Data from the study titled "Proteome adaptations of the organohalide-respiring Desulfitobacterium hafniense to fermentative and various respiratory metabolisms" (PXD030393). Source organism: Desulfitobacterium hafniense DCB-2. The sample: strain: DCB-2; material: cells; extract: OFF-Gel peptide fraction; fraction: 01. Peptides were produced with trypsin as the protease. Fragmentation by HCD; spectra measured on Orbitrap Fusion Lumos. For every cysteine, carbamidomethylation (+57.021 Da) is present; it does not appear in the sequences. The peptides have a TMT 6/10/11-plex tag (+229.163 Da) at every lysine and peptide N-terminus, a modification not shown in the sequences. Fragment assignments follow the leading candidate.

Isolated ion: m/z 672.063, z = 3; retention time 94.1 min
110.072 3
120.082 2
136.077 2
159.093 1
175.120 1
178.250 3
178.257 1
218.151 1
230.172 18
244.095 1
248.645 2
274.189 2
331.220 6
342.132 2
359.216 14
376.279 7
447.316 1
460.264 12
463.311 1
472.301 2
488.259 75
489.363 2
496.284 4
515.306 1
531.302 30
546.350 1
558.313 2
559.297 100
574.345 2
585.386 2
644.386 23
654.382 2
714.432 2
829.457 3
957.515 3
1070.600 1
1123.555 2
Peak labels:
  376.28 y1 +K
  489.36 y2 +L
  359.22 b1 +E
  472.30 b2 +L
  585.39 b3 +I
  714.43 b4 +E
  829.46 b5 +D
  957.52 b6 +Q
  1070.60 b7 +I
  331.22 a1
  230.17 whole tag
Ranked matches: {"ELIEDQIVNNQLK": 0.90}
Mods: only the fixed ones | Molecular formula: C83[13C]8H154N20[15N]2O28 | Explained intensity: 17% | Bond coverage: 9 of 12 | Species: Desulfitobacterium hafniense | Precursor neutral mass: 2013.167 Da